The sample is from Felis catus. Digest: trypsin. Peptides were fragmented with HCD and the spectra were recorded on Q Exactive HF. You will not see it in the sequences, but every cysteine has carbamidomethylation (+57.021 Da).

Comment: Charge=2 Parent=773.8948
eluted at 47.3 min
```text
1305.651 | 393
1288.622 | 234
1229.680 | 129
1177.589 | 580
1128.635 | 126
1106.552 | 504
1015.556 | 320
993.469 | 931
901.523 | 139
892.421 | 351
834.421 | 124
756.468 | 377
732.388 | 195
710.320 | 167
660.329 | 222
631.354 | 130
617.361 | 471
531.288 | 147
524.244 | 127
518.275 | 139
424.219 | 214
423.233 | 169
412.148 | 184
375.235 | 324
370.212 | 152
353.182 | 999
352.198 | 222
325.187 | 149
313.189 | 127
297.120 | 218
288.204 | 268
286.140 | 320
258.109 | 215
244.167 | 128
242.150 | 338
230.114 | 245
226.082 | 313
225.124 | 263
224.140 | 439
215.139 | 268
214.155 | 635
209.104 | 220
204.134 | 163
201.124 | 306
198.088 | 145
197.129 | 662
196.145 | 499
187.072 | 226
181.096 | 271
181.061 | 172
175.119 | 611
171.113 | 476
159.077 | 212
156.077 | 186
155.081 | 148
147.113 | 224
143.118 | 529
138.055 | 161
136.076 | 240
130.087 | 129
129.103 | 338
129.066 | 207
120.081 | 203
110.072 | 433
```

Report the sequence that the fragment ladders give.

With m/z 773.8948 and charge 2+, the precursor has a neutral mass of 1545.775 Da.

With water plus a proton (19.018) as the starting point, the y ladder from the C-terminus reads:
y1 175.119: +156.101 = R
y2 288.204: +113.085 = L/I
y3 375.235: +87.031 = S
y5 617.361: +242.126 = a gap that may be E + L/I, or K + N (this step gives no order)
y6 732.388: +115.027 = D
y7 892.421: +160.033 = C(+57.02)
y8 993.469: +101.048 = T
y9 1106.552: +113.083 = L/I
y10 1177.589: +71.037 = A
y11 1305.651: +128.062 = Q
Subtract the last y ion from the whole peptide (MH+): 241.13 = a gap that may be L/I + Q (this step gives no order)

From a start of one proton (1.007), the b ions read from the N-terminal end:
b2 242.150: +241.143 = a gap that may be L/I + Q (this step gives no order)
b3 370.212: +128.062 = Q

What the steps support is [241.143 Da]QALTCD[242.126 Da]SLR; they leave the rest open. Each L may be isoleucine.

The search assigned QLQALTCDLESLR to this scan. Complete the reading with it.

QL weighs 241.143, for the gap of 241.143.
LE weighs 242.127, for the gap of 242.126.
Its calculated mass is 1545.782 Da, and the precursor gives 1545.775.

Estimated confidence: 0.99
Labelled peaks:
* 353.182 = b3-17
* 993.469 = y8
* 197.129 = int(LT-18)
* 214.155 = a2
* 175.119 = y1
* 1177.589 = y10
* 1106.552 = y9
* 617.361 = y5
* 224.140 = b2-18
* 1305.651 = y11
* 892.421 = y7
* 242.150 = b2
* 375.235 = y3
* 201.124 = int(SL)
* 215.139 = int(LT)
* 288.204 = y2
* 225.124 = b2-17
* 1288.622 = y11-17
* 352.198 = b3-18
* 424.219 = b4-17
* 732.388 = y6
* 423.233 = b4-18
* 370.212 = b3
* 313.189 = int(LQA)